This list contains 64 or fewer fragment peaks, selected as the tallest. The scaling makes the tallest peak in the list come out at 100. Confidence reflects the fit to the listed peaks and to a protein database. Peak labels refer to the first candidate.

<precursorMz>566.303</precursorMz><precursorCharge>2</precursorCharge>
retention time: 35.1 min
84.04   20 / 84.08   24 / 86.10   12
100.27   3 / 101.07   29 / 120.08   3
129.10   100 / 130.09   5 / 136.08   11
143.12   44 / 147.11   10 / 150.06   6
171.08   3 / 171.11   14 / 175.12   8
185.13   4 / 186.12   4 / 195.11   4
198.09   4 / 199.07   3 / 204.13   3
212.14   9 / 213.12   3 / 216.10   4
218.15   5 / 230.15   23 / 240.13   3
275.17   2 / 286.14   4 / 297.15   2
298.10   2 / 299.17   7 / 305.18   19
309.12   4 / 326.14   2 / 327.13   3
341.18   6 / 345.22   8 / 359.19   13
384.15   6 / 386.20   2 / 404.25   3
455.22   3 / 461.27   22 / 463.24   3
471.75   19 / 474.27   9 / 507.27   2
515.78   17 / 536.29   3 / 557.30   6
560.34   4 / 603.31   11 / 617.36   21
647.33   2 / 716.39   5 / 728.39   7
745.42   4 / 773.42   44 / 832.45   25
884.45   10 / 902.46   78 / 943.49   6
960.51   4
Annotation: 84.04 = imm E-H2O, 84.08 = imm K-NH3, 86.10 = imm L/I, 175.12 = y1, 212.14 = b2-H2O, 213.12 = b2-NH3, 230.15 = b2, 341.18 = b3-H2O, 345.22 = y3, 359.19 = b3, 474.27 = y4, 507.27 = y9-NH3++, 515.78 = y9++, 557.30 = prec-H2O++, 603.31 = y5, 716.39 = y6, 773.42 = y7, 884.45 = y8-H2O, 902.46 = y8
Rank 1: TKEGLEEGLR [99%]
Chemical formula: C47H82N14O18
Explained intensity: 41%
Bond coverage: 8 of 9
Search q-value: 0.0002
From protein: succinate dehydrogenase (PBR_0059, D8DXM6)
Protein positions: 538-547
Neutral mass: 1130.591 Da
Order not fixed by the main ion series: G8-L9
Probable co-eluting peptide: GIQSQGVGVSAK [z=2] - 147.11 = y1, 171.11 = b2, 218.15 = y2, 299.17 = b3, 305.18 = y3, 386.20 = b4, 404.25 = y4, 461.27 = y5, 560.34 = y6, 617.36 = y7, 745.42 = y8, 832.45 = y9, 960.51 = y10

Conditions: Sample origin: Segatella baroniae B14. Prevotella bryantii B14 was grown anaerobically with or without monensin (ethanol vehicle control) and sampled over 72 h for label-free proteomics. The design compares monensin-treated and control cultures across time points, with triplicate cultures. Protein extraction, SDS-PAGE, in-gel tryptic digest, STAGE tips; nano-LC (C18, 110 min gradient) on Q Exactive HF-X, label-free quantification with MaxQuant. Sample details: strain: B14; material: cells; medium: M2-B. Protease for the digest: trypsin. MS/MS fragmentation: HCD.